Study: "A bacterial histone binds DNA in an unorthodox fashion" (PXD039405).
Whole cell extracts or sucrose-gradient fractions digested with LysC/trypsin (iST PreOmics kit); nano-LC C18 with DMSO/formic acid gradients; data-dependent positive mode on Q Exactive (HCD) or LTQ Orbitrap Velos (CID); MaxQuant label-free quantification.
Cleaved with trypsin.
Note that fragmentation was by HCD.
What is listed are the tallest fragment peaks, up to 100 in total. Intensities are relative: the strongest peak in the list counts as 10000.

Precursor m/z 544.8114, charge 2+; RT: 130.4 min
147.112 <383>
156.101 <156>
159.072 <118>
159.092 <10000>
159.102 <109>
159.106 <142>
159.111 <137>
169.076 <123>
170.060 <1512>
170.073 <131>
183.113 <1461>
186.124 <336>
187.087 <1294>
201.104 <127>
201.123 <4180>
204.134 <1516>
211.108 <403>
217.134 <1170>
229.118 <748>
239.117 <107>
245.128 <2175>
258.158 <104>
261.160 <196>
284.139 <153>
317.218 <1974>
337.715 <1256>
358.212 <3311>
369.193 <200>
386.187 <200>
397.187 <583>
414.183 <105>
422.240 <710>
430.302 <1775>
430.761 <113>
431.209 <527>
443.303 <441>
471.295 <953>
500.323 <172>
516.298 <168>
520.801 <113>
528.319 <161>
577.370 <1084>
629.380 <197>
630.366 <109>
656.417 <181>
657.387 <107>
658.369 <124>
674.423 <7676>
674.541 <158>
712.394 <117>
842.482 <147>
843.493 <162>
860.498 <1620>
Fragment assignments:
- y1+, 147.112
- immonium W, 159.092
- y2-H2O+, 186.124
- a2+, 201.123
- y2+, 204.134
- b2-H2O+, 211.108
- int. PF-CO, 217.134
- b2+, 229.118
- int. PF, 245.128
- int. FL, 261.160
- int. WP, 284.139
- y3+, 317.218
- y6++, 337.715
- int. PFL, 358.212
- b3-H2O+, 397.187
- y7-NH3++, 422.240
- y4+, 430.302
- int. WPF, 431.209
- int. PFLL, 471.295
- int. PFLLG, 528.319
- y5+, 577.370
- y6+, 674.423
- y7+, 860.498
Assignment: EVWPFLLGK - 99%
Mods: none | Elemental formula: C55H81N11O12 | Calculated monoisotopic mass: 1087.6066 Da | Precursor error: +1.5 ppm | Bond coverage: 7 of 8 | Species: Bdellovibrio bacteriovorus | Stretches of unproven order: E1-V2